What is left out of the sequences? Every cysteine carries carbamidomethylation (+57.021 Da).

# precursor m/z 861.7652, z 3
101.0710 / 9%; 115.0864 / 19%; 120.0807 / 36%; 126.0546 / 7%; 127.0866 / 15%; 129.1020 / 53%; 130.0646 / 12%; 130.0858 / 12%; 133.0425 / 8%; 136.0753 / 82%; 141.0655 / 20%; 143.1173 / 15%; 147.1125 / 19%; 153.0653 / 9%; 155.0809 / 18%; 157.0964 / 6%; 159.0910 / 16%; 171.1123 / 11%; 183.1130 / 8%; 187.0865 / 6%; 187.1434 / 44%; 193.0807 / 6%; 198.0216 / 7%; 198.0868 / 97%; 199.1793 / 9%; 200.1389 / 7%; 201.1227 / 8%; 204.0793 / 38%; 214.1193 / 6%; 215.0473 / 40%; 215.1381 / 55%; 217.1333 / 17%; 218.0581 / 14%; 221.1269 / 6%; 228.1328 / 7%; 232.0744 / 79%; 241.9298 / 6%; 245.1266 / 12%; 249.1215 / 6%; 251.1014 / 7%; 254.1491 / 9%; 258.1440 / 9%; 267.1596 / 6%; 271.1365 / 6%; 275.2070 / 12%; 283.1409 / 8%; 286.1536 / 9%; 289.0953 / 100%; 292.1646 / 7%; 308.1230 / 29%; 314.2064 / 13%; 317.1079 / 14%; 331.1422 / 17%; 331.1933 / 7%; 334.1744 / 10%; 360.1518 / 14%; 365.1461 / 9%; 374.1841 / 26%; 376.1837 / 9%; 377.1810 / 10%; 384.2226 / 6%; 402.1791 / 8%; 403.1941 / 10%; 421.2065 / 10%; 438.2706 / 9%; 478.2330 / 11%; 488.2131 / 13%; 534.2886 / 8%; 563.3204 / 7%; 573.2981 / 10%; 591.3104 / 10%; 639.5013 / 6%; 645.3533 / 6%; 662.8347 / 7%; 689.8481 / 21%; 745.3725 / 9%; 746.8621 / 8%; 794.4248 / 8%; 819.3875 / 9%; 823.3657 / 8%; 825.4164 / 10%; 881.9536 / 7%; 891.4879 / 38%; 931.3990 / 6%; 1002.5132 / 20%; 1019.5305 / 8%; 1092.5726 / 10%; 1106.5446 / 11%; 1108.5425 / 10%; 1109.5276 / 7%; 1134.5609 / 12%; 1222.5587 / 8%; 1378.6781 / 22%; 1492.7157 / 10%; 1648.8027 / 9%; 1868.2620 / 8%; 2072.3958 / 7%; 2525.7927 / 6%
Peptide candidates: {"ACGISGYLLGVNPFDQPGVEAYKK": "99%"}
Formula: C117H179N29O35S
Calculated monoisotopic mass: 2582.2839 Da
Share of listed intensity explained: 50%
Cleavages seen: 13 of 23
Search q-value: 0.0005
Assignments: 101.07: imm Q; 120.08: imm F; 129.10: y1-H2O+; 130.09: y1-NH3+; 133.04: imm C(cam); 136.08: imm Y; 147.11: y1+; 204.08: a2+; 232.07: b2+; 254.15: internal PGV; 258.14: internal GIS; 271.14: internal GVN; 275.21: y2+; 283.14: internal QPG; 289.10: b3+; 308.12: internal SGY; 331.14: internal CGI; 334.17: internal GYL; 360.15: internal PFD; 374.18: a4+; 384.22: internal LGVN; 402.18: b4+; 421.21: internal ISGY; 438.27: y3+; 488.21: internal PFDQ; 689.85: y12++; 746.86: y13++; 794.42: y7+; 891.49: y8+; 1002.51: y9-NH3+; 1019.53: y18++; 1134.56: y10+; 1378.68: y12+; 1492.72: y13+; 1648.80: y15+

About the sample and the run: Digest: trypsin. Spectra were acquired by HCD fragmentation; the instrument was Q Exactive.